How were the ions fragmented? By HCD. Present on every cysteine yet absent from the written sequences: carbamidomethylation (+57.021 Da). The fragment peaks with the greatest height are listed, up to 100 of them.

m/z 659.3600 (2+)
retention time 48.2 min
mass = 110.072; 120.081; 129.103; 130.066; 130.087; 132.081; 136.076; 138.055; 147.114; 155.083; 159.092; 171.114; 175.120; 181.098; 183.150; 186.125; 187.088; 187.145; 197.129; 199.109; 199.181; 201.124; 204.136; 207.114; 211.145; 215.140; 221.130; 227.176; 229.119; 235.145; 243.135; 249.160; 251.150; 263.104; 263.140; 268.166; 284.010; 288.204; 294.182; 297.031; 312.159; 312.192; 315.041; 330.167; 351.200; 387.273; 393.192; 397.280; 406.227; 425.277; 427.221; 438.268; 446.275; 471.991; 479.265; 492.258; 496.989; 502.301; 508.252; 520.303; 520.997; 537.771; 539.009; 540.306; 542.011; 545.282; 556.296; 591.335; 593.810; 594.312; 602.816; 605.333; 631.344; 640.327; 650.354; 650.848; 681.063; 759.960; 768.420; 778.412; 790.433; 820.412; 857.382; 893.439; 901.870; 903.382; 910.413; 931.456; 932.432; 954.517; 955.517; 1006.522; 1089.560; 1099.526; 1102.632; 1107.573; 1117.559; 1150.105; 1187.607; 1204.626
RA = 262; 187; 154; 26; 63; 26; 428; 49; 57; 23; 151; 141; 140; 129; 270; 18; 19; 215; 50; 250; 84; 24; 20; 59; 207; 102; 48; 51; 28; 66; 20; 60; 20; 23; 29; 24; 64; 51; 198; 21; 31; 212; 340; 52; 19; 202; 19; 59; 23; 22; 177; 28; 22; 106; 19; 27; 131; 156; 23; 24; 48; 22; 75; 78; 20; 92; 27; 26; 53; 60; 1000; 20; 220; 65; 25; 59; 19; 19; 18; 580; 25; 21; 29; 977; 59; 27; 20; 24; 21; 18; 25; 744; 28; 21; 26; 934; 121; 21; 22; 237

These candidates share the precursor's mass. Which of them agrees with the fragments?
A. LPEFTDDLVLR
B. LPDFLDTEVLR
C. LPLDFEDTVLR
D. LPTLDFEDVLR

The peptide is LPTLDFEDVLR (D). Per candidate, the matched b and y ions number 8 for A, 8 for B, 8 for C and 15 for D.

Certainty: high
Matched peaks: y1 at 175.120, y2 at 288.204, y3 at 387.273, y4 at 502.301, y5 at 631.344, y6 at 778.412, y7 at 893.439, y8 at 1006.522, y9 at 1107.573, y10 at 1204.626, y10++ at 602.816, b2 at 211.145, b3 at 312.192, b4 at 425.277, b5 at 540.306, y9-H2O at 1089.560, y9-H2O++ at 545.282, y10-NH3 at 1187.607, y10-H2O++ at 593.810, b3-H2O at 294.182, a2 at 183.150, a4 at 397.280, precursor-H2O++ at 650.354, precursor-NH3++ at 650.848, PT-CO internal at 171.114, PT-H2O internal at 181.098, TL-CO internal at 187.145, TL-H2O internal at 197.129, PT internal at 199.109, LD-CO internal at 201.124, TL internal at 215.140, LD internal at 229.119, DF internal at 263.104, TLD-H2O internal at 312.159, TLD internal at 330.167, PTLD internal at 427.221, imm. F at 120.081, y10-H2O++ isotope at 594.312